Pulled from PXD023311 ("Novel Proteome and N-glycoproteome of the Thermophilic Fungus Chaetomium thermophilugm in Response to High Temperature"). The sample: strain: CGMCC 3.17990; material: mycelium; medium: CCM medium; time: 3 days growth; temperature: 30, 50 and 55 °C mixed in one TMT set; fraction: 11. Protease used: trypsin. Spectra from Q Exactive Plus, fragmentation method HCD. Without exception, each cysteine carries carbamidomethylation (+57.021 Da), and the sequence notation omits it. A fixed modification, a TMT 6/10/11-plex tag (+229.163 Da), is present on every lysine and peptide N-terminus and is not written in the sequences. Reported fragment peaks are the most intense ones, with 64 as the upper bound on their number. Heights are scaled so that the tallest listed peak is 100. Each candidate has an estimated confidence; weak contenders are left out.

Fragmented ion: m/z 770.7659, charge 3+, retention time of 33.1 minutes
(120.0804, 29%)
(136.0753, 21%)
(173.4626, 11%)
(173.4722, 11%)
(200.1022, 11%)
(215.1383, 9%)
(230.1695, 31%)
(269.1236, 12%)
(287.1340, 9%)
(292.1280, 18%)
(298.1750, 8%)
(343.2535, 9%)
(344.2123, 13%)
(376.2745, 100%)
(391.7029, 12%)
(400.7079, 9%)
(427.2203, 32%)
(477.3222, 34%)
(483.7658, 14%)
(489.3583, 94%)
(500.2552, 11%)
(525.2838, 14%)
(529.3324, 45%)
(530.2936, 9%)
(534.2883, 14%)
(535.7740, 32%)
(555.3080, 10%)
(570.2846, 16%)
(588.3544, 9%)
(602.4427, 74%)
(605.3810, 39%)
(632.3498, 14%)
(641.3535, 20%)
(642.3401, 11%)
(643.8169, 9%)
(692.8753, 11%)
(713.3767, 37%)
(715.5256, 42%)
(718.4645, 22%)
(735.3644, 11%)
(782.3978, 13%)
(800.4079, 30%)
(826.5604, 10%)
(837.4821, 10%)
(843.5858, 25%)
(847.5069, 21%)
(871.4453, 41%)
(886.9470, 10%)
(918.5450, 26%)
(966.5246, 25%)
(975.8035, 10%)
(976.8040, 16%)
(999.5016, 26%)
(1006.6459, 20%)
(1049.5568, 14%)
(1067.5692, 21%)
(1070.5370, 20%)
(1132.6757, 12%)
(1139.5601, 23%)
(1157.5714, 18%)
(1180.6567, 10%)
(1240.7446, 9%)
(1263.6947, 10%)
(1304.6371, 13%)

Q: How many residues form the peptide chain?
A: Peptide length = 17 residues.

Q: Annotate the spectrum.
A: y1 +K at 376.2745; y2 +L at 489.3583; y3 +L at 602.4427; y4 +L at 715.5256; y5 +Q at 843.5858; y6 +Y at 1006.6459; y8 +SF at 1240.7446; b1 +N at 344.2123; b3 +PN at 555.3080; b4 +S at 642.3401; b5 +A at 713.3767; b6 +S at 800.4079; b7 +A at 871.4453; b8 +Q at 999.5016; b9 +A at 1070.5370; b10 +S at 1157.5714; b11 +F at 1304.6371; y5-NH3 at 826.5604; b6-H2O at 782.3978; b10-H2O at 1139.5601; internal-AQ at 200.1022; internal-SAQ-H2O at 269.1236; internal-SAQ at 287.1340; internal-YQ at 292.1280; immonium F at 120.0804; immonium Y at 136.0753; whole tag at 230.1695

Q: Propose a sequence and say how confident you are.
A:
- NPNSASAQASFYQLLLK 99%
Likely co-fragmented peptide: LWPPNETITLAELQTK (3+), giving y2 at 477.3222; b2 at 529.3324; y3 at 605.3810; y4 at 718.4645; b5 at 837.4821; y5 at 847.5069; y6 at 918.5450; b6 at 966.5246; b7 at 1067.5692; y8 at 1132.6757; b8 at 1180.6567